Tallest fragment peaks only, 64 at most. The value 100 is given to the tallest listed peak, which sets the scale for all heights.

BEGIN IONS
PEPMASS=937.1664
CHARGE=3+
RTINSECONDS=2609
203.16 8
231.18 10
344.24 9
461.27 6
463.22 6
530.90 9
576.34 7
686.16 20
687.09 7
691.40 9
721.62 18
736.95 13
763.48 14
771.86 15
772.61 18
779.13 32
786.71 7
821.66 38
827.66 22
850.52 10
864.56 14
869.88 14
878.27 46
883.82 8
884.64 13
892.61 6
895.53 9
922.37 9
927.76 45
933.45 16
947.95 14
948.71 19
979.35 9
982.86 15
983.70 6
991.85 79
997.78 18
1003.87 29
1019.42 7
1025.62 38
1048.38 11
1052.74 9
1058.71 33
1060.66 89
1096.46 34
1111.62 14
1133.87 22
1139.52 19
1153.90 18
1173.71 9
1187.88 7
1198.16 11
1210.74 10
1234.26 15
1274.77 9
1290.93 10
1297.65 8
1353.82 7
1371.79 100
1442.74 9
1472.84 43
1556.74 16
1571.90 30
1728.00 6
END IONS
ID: VMLAEFIYDGVVTPTLPLSPFKESR [secure, 99%]
Modified residues: none
Elemental formula: C131H205N29O37S
Error: +0.1 ppm
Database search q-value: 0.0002
Residues whose order the peaks leave open: V1-M2, P17-L18, P20-R25
Annotated peaks: 763.48 (y6); 850.52 (y7); 1060.66 (y9); 530.90 (y9^2+); 1173.71 (y10); 1274.77 (y11); 1371.79 (y12); 1472.84 (y13); 736.95 (y13^2+); 1571.90 (y14); 786.71 (y14^2+); 1728.00 (y16); 864.56 (y16^2+); 922.37 (y17^2+); 1003.87 (y18^2+); 1133.87 (y20^2+); 1198.16 (y21^2+); 231.18 (b2); 344.24 (b3); 691.40 (b6); 1139.52 (b10); 1353.82 (y12-H2O); 203.16 (a2); 1111.62 (a10)

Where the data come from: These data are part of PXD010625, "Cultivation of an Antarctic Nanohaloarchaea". Sample details: run type: fraction series; organism: Candidatus Nanohaloarchaeum antarcticus with Halorubrum lacusprofundi (enrichment co-culture); material: cells (whole cell protein extract); extract: SDS-PAGE gel slice, in-gel trypsin digest; fraction: gel slice below 52 kDa. Digestion: trypsin. Acquisition was done on Orbitrap Fusion Lumos. Fragments were measured at unit resolution, so match them within 0.5 m/z.